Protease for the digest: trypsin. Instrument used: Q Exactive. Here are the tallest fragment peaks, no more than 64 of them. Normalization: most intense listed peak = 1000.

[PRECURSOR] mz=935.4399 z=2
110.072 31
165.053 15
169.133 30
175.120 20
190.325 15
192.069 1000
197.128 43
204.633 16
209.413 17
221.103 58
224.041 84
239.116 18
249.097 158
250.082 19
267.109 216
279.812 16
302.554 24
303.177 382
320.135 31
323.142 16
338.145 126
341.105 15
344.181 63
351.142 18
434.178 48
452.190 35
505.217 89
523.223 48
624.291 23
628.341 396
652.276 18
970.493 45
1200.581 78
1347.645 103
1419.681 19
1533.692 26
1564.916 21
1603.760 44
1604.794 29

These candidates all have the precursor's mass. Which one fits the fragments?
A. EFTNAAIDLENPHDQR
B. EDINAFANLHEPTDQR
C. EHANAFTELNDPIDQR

Answer: C

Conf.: firm, 99%
Peak identities:
immonium H 110.072
y(1) 175.120
a(2) 239.116
b(2)-H2O 249.097
b(2) 267.109
y(2) 303.177
b(3)-H2O 320.135
b(3) 338.145
internal TEL 344.181
b(4)-H2O 434.178
b(4) 452.190
b(5)-H2O 505.217
b(5) 523.223
y(5) 628.341
b(6)-H2O 652.276
y(8) 970.493
y(10) 1200.581
y(11) 1347.645
y(14) 1603.760